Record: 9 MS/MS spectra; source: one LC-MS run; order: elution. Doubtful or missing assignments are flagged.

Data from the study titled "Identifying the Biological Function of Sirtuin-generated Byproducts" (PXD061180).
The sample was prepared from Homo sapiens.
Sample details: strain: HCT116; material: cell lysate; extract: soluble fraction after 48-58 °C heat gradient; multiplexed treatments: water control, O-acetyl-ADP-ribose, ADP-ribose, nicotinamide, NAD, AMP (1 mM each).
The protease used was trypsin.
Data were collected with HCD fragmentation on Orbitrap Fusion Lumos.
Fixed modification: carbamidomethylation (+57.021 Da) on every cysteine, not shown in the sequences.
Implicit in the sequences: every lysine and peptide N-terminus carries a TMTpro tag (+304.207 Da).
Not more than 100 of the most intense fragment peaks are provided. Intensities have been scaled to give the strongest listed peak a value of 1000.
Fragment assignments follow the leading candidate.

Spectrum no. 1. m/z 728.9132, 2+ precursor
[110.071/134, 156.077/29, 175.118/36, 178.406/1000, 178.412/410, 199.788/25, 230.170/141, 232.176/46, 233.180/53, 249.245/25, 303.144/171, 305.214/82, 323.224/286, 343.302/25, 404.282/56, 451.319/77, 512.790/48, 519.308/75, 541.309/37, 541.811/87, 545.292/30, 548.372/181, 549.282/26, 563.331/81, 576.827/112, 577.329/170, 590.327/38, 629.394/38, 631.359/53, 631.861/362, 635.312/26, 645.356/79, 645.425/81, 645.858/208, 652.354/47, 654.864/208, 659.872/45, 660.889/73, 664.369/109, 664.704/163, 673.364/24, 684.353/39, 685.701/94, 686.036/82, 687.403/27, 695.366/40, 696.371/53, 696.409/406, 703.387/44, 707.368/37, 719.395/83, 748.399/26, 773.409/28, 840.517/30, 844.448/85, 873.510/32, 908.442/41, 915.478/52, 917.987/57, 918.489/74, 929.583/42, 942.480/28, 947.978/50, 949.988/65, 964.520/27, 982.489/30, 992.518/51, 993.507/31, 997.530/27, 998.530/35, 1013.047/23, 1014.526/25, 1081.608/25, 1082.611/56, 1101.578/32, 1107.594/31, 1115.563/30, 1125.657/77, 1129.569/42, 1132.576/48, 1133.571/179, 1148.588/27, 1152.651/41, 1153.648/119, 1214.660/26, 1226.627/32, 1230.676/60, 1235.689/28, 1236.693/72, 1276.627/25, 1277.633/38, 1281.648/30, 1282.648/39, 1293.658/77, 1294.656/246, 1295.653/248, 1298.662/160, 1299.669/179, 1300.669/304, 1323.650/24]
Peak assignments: none made
Proposed peptide: no confident match

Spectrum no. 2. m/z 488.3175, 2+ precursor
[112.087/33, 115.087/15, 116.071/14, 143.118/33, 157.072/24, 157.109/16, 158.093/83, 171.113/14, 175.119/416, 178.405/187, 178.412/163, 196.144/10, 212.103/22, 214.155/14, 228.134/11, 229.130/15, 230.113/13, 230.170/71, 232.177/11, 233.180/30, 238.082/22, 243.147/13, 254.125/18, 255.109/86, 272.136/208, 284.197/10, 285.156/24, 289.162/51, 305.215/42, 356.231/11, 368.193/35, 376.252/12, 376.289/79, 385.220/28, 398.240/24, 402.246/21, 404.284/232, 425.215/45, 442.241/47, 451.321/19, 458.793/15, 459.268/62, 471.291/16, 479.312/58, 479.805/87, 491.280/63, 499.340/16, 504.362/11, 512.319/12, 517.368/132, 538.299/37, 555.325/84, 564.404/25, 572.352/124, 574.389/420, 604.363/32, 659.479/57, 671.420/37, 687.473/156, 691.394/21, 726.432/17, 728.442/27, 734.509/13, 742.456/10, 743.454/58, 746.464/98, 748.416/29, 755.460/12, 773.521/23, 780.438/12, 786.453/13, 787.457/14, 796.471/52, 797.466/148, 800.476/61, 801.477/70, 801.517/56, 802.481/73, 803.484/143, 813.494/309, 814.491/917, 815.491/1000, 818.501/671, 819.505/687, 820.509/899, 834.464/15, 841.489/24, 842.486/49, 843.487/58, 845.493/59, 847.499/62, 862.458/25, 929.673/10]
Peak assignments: none made
Proposed peptide: none found

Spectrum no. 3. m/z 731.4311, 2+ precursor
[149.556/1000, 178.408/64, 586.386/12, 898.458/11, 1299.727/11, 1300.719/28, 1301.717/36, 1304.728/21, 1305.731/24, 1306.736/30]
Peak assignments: none made
Proposed peptide: unidentified

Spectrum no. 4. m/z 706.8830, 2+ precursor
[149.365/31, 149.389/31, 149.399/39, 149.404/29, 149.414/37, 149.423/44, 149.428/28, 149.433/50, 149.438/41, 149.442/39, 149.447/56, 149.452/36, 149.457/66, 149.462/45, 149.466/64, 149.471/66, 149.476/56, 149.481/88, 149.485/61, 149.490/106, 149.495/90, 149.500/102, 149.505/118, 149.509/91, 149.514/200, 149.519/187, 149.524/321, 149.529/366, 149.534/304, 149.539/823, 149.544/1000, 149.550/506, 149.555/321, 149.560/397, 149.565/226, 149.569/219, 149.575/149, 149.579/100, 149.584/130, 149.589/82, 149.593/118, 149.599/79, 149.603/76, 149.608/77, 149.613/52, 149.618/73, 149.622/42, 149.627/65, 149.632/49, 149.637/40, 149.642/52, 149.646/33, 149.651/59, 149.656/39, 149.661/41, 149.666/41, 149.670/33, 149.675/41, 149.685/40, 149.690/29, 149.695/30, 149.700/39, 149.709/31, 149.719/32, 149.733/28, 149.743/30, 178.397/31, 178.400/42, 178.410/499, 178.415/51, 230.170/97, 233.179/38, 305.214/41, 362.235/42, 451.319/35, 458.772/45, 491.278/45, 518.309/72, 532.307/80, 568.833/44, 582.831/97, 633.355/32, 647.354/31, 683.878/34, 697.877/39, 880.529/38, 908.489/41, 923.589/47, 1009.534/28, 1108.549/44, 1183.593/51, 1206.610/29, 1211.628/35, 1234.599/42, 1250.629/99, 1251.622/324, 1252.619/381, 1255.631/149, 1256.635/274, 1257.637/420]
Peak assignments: none made
Proposed peptide: no confident match

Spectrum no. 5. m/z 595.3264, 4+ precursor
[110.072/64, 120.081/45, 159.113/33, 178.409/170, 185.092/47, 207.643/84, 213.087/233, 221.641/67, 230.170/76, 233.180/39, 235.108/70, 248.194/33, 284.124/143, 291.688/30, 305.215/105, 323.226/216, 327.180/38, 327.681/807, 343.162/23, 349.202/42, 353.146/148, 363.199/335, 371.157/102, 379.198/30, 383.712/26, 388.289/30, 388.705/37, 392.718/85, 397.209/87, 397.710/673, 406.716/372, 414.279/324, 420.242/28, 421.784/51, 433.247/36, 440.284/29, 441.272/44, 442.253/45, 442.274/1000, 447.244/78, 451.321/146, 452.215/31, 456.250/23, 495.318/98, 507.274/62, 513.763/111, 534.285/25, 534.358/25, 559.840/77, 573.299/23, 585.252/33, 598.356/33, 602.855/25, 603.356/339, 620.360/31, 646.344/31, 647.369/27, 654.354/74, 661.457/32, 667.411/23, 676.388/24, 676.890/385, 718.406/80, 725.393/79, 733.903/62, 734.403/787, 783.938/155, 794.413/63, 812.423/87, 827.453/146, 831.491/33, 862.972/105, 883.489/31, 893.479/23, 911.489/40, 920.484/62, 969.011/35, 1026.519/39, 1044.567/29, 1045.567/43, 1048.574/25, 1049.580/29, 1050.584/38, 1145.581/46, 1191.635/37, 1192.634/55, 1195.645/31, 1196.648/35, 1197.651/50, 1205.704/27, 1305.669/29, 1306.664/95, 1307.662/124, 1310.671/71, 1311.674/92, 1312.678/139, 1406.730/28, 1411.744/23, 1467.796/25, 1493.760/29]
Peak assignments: none made
Proposed peptide: no confident match

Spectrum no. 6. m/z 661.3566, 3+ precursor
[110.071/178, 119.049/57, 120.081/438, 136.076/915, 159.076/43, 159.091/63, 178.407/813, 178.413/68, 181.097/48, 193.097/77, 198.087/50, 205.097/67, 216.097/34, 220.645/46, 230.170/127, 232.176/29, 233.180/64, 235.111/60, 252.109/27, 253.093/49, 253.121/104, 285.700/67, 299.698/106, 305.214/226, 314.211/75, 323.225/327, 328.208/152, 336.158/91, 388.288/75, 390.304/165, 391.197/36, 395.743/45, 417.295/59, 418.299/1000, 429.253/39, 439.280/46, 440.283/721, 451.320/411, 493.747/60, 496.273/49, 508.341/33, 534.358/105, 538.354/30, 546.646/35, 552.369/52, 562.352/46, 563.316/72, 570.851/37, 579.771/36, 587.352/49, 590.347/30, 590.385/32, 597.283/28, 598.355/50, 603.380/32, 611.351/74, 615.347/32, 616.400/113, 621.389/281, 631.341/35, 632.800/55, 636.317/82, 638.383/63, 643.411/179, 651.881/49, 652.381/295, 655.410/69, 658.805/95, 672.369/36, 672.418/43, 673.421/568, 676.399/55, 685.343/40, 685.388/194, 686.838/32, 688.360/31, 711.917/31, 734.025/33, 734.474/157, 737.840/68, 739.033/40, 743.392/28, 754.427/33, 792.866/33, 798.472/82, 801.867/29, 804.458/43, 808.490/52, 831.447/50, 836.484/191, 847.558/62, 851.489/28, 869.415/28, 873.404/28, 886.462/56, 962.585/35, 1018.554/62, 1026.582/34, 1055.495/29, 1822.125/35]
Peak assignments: none made
Proposed peptide: not identified

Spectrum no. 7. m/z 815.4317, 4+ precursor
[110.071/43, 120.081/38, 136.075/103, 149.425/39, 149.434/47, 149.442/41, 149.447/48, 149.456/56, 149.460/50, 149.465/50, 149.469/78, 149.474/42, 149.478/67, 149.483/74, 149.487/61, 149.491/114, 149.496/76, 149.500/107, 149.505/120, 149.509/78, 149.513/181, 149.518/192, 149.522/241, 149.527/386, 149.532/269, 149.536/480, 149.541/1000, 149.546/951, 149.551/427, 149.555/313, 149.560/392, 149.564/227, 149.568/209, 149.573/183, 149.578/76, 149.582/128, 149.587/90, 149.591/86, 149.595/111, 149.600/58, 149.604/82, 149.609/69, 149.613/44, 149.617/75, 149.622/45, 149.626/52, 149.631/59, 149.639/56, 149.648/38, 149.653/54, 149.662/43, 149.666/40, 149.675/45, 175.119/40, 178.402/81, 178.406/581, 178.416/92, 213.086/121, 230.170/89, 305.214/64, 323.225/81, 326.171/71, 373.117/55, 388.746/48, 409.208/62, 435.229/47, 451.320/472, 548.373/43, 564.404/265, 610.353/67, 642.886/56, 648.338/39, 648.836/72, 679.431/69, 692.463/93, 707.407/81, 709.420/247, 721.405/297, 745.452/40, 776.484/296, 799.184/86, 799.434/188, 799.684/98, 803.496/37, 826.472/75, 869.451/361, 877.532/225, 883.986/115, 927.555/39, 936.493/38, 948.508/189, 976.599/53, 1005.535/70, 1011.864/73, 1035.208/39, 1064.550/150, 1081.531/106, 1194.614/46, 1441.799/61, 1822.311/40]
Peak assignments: none made
Proposed peptide: no peptide assigned

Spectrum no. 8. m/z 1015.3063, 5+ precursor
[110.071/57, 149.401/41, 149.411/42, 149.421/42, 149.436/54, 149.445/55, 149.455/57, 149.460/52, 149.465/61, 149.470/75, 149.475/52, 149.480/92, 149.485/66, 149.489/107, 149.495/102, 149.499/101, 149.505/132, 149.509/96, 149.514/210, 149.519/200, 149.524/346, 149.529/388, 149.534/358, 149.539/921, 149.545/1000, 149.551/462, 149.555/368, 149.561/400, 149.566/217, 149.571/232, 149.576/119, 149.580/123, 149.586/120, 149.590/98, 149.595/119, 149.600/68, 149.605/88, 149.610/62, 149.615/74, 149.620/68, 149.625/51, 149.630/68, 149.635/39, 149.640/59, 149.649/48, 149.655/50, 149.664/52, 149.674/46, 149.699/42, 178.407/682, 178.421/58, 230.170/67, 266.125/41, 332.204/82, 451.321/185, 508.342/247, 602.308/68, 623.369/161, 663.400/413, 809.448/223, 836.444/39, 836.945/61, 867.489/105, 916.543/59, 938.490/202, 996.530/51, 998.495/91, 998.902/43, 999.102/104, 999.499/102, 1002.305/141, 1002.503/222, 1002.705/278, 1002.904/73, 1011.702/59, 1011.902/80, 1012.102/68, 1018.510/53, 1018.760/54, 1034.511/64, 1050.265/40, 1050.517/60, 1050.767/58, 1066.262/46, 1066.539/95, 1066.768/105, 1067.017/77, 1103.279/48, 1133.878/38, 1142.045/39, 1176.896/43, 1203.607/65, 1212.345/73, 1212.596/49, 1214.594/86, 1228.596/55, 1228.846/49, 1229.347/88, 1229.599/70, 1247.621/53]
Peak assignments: none made
Proposed peptide: unidentified

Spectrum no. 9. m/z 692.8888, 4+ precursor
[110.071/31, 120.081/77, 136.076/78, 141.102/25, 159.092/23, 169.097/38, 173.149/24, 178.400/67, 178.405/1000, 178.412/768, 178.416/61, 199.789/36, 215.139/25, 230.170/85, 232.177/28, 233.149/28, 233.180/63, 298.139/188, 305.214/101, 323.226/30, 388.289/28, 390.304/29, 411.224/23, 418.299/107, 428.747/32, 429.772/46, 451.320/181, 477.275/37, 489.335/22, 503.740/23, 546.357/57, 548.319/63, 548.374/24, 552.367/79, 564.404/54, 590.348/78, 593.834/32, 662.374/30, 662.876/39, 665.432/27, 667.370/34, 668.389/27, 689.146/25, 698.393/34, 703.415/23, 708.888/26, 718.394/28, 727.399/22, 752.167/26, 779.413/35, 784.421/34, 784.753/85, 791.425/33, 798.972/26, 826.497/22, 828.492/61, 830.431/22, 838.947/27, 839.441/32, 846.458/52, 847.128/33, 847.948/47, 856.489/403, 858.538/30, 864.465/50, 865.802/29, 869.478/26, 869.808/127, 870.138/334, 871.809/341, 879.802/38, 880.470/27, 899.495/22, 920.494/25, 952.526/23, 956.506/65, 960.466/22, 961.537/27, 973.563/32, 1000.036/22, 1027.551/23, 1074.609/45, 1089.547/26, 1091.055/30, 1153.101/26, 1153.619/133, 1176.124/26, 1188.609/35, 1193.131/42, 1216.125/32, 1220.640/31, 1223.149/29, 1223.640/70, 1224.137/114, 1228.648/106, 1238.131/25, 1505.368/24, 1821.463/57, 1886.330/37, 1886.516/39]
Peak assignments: none made
Proposed peptide: no peptide assigned